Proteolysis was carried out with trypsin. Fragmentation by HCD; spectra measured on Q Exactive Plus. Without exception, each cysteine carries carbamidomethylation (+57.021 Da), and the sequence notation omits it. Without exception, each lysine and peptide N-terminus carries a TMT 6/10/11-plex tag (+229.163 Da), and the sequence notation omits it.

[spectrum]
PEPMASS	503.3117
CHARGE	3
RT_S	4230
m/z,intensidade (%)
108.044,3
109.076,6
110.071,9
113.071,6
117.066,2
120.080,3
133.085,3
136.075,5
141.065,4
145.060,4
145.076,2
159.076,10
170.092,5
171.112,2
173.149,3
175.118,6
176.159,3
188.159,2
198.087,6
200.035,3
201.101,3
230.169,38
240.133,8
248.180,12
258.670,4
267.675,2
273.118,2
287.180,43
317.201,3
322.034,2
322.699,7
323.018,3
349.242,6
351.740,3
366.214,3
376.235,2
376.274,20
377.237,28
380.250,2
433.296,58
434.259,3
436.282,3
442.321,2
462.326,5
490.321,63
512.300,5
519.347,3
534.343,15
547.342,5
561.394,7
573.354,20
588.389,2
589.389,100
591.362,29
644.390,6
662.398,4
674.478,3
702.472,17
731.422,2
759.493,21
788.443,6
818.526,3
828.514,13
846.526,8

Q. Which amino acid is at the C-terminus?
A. Lysine, i.e. K.

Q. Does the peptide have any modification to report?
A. Nope.

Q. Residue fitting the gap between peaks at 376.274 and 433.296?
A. Observed difference: 57.022. Matching residue: glycine (G). Residue mass: 57.021.

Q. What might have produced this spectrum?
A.
  FLVIGSAGTGK: 0.99

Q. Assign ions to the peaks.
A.
117.066 → internal GS-CO
120.080 → Imm-F
141.065 → internal SA-H2O
145.060 → internal GS
159.076 → internal SA
171.112 → internal IG
230.169 → tag ion
258.670 → y3-H2O(2+)
267.675 → y3(2+)
273.118 → internal GSAG
287.180 → y4-H2O(2+)
322.699 → y5-H2O(2+)
349.242 → a1
366.214 → y6-H2O(2+)
376.274 → y1
377.237 → b1
433.296 → y2
462.326 → a2
490.321 → b2
534.343 → y3
561.394 → a3
573.354 → y4-H2O
589.389 → b3
591.362 → y4
644.390 → y5-H2O
662.398 → y5
674.478 → a4
702.472 → b4
731.422 → y6-H2O
759.493 → b5
788.443 → y7-H2O
818.526 → a6
828.514 → b6-H2O
846.526 → b6

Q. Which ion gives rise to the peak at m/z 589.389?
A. The peak at m/z 589.389 is assigned to b3, which represents the first 3 residues (FLV), charge 1+.

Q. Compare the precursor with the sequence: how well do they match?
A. Computed m/z 503.3131, giving -2.8 ppm error.

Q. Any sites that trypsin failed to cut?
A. Zero.